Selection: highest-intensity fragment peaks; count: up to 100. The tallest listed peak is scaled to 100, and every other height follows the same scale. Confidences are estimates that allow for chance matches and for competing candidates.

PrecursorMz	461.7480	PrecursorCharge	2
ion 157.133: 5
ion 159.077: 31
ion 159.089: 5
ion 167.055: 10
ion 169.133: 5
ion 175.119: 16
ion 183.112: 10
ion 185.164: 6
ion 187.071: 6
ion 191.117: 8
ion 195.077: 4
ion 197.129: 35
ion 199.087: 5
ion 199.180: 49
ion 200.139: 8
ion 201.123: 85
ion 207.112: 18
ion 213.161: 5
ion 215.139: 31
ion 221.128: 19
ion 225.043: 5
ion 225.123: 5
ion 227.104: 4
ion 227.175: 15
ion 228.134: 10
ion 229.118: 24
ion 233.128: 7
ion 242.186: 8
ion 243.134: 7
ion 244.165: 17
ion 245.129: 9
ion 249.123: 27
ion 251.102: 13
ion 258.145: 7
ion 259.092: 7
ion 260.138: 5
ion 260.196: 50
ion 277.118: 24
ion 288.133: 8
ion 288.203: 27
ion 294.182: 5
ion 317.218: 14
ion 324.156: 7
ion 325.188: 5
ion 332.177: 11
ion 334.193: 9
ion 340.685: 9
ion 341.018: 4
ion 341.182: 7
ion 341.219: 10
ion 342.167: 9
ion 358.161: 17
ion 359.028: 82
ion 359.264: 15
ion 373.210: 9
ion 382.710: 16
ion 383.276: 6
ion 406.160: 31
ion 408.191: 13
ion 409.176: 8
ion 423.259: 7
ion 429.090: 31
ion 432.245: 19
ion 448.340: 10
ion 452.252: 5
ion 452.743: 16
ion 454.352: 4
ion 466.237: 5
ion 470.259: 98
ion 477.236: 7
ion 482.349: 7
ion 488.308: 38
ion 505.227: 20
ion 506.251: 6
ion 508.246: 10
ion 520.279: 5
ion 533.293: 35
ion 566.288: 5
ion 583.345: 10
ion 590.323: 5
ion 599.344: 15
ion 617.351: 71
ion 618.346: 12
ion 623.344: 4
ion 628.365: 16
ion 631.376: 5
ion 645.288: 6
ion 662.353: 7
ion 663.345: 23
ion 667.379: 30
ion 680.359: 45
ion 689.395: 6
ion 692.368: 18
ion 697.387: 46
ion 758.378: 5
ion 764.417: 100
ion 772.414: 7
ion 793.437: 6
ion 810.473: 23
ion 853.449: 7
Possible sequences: {"GTFEEVLK": "99%"}
Chemical formula: C42H67N9O14; Error: +0.8 ppm; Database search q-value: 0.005; Protein match: DNA-directed RNA polymerase subunit beta' (rpoC, O67763); Organism: Aquifex aeolicus; Measured neutral mass: 921.481 Da; Peptide ends: one end was not made by the enzyme; Stretches of unproven order: G1-T2, L7-K8
Assigned peaks:
b2: 159.077
y2-H2O: 242.186
y2: 260.196
b3-H2O: 288.133
int. EEV: 358.161
y3: 359.264
y6++: 382.710
int. FEE: 406.160
precursor-H2O++: 452.743
y4: 488.308
int. FEEV: 505.227
y5-H2O: 599.344
y5: 617.351
b6-H2O: 645.288
b7-H2O: 758.378
y6: 764.417

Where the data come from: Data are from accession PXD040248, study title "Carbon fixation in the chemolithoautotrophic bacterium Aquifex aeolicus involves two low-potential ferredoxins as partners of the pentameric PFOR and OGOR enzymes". The material is from Aquifex aeolicus. Experimental condition: strain: VF5; material: cells; medium: SME mineral medium with thiosulfate under H2/CO2; time: late exponential phase; extract: total protein extract (5% SDS), S-Trap digestion. Proteins were subjected to digestion with trypsin. Instrument: Q Exactive; fragmentation: HCD.